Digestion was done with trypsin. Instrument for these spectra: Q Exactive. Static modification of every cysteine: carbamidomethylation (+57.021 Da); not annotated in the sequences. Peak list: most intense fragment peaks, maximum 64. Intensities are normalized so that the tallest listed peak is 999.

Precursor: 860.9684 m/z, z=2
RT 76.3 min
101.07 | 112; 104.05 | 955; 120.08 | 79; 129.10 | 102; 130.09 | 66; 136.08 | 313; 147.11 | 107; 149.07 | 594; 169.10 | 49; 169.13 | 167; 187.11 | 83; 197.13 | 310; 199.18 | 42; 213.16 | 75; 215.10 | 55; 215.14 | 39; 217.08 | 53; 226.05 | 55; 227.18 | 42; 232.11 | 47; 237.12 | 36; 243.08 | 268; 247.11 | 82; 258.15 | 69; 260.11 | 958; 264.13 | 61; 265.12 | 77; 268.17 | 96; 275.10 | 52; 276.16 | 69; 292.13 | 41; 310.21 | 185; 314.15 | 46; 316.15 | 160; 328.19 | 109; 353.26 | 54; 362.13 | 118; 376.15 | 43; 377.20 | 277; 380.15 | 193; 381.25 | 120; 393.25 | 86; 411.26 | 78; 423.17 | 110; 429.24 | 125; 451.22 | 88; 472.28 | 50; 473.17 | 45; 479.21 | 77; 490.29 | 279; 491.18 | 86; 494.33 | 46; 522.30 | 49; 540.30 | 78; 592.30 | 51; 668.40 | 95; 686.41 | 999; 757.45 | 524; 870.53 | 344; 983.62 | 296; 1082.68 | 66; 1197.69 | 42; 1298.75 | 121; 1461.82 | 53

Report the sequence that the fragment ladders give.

The precursor m/z of 860.9684 at charge 2+ translates to a neutral mass of 1719.922 Da.

Take water plus a proton (19.018) as the start and read the y series from the C-terminus:
y1 147.11: +128.09 = K
y2 276.16: +129.05 = E
y3 377.20: +101.04 = T
y4 490.29: +113.09 = L/I
y6 686.41: +196.12 = possibly P + V (order not shown)
y7 757.45: +71.04 = A
y8 870.53: +113.08 = L/I
y9 983.62: +113.09 = L/I
y10 1082.68: +99.06 = V
y12 1298.75: +216.07 = possibly D + T, or E + S (order not shown)
y13 1461.82: +163.07 = Y
Last y -> MH+ (whole peptide): 259.11 = possibly C(+57.02) + V, or M + Q (order not shown)

From the N-terminus, the b series, with one proton (1.007) as its origin:
b2 260.11: +259.10 = possibly C(+57.02) + V, or M + Q (order not shown)
b3 423.17: +163.06 = Y

Sequence with mass gaps: [259.10 Da]Y[216.07 Da]VLLA[196.12 Da]LTEK. L is written for L/I.

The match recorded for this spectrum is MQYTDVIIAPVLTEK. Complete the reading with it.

MQ weighs 259.099, for the gap of 259.10.
TD weighs 216.075, for the gap of 216.07.
PV weighs 196.121, for the gap of 196.12.
The peptide's calculated mass is 1719.912 Da.

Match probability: 99%
Annotation: 101.07 (imm. Q), 104.05 (imm. M), 129.10 (y1-H2O), 130.09 (y1-NH3), 136.08 (imm. Y), 147.11 (y1), 169.10 (int. AP), 169.13 (int. PV-CO), 187.11 (int. DV-CO), 197.13 (int. PV), 199.18 (int. II-CO), 213.16 (int. VI), 215.10 (int. DV), 215.14 (int. LT), 217.08 (int. TD), 227.18 (int. II), 232.11 (a2), 237.12 (int. YT-CO), 243.08 (b2-NH3), 247.11 (int. YT-H2O), 258.15 (y2-H2O), 260.11 (b2), 264.13 (int. QY-CO), 265.12 (int. YT), 268.17 (int. APV), 276.16 (y2), 292.13 (int. QY), 310.21 (int. PVL), 316.15 (int. TDV), 328.19 (int. DVI), 362.13 (int. YTD-H2O), 377.20 (y3), 380.15 (int. YTD), 381.25 (int. IAPV), 411.26 (int. PVLT), 423.17 (b3), 429.24 (int. TDVI), 472.28 (y4-H2O), 479.21 (int. YTDV), 490.29 (y4), 540.30 (int. PVLTE), 668.40 (y6-H2O), 686.41 (y6), 757.45 (y7), 870.53 (y8), 983.62 (y9), 1082.68 (y10), 1298.75 (y12), 1461.82 (y13)